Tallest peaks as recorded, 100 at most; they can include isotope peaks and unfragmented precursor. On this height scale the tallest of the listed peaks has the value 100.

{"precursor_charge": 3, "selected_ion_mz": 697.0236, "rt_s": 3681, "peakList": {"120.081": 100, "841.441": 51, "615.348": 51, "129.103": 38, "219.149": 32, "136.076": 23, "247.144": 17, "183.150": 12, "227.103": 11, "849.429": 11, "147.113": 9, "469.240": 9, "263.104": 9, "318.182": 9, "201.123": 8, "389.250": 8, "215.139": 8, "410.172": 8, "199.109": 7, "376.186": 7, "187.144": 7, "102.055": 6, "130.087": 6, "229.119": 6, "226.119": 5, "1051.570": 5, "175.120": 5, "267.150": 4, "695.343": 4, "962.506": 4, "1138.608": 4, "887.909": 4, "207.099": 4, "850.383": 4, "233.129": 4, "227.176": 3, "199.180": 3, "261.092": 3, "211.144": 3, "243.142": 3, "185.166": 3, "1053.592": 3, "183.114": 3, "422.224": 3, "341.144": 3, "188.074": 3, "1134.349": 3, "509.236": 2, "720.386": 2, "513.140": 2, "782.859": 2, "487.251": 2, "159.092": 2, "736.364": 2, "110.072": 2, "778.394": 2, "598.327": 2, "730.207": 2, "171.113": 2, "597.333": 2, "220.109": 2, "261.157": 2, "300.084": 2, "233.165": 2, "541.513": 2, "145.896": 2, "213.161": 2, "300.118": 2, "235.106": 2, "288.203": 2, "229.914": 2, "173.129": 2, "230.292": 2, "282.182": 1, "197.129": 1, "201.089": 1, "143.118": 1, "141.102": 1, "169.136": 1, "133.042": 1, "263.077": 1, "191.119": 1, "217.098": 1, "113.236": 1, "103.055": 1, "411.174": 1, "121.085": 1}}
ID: VFFDIVDDSPIPEPENKK
Match confidence: good
PTMs: none
Calculated monoisotopic mass: 2088.0415 Da
Mass error: +3.6 ppm
Order not shown by the fragments: V1-F2, F3-D4, I5-D8, P10-I11, P12-E13, P14-E15, N16-K17
Interpreted peaks:
Imm-E 102.055
Imm-F 120.081
Imm-F isotope 121.085
y1-H2O 129.103
y1-NH3 130.087
y1 147.113
PI-CO internal 183.150
IV-CO internal 185.166
PE-CO internal 199.109
DI-CO internal 201.123
PI internal 211.144
IV internal 213.161
a2 219.149
PE internal 227.103
DI internal 229.119
FD-CO internal 235.106
b2 247.144
FD internal 263.104
DSP internal 300.118
PEN internal 341.144
FDI internal 376.186
y3 389.250
FFD internal 410.172
FFD internal isotope 411.174
PENK internal 469.240
b4 509.236
y5-H2O 597.333
y5-NH3 598.327
y5 615.348
y7 841.441
y9 1051.570
y10 1138.608

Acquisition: Recorded for this sample: material: cell pellet. Proteins were subjected to digestion with trypsin. The mass spectrometer used for acquisition was Q Exactive.